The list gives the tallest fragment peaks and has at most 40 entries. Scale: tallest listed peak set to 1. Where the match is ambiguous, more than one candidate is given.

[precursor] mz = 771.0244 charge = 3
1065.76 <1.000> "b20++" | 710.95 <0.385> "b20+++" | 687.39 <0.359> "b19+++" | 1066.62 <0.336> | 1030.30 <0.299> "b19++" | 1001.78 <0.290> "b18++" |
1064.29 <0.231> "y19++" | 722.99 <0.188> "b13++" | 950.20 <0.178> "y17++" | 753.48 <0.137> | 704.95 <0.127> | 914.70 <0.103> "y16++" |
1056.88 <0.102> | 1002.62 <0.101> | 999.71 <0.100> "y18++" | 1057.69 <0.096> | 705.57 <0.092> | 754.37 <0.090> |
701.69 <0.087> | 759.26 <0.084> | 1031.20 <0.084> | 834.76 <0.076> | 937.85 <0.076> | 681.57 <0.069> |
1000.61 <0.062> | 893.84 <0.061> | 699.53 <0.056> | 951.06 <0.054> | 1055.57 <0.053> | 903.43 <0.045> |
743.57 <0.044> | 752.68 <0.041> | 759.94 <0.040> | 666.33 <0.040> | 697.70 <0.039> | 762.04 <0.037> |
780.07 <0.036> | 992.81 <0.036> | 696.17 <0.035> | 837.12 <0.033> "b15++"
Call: LAEVAC(cam)GDDRKQTIDNSQGAY
ID confidence: 99%
Modifications: carbamidomethylation on C6 | Elemental formula: C94H151N29O37S | Calculated mass: 2310.0546 Da | Precursor mass error: -1.4 ppm | Intensity explained: 59% | Cleavages seen: 9 of 20 | Protein: 14-3-3 protein theta (YWHAQ, P27348) | Protein positions: 129-149 | Taxon: Homo sapiens | Measured neutral mass: 2310.051 Da

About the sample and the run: The specimen is from Homo sapiens. Proteolytic enzyme: chymotrypsin. Instrument: LTQ Orbitrap Velos. The fragment scans are low resolution (about ±0.5 m/z).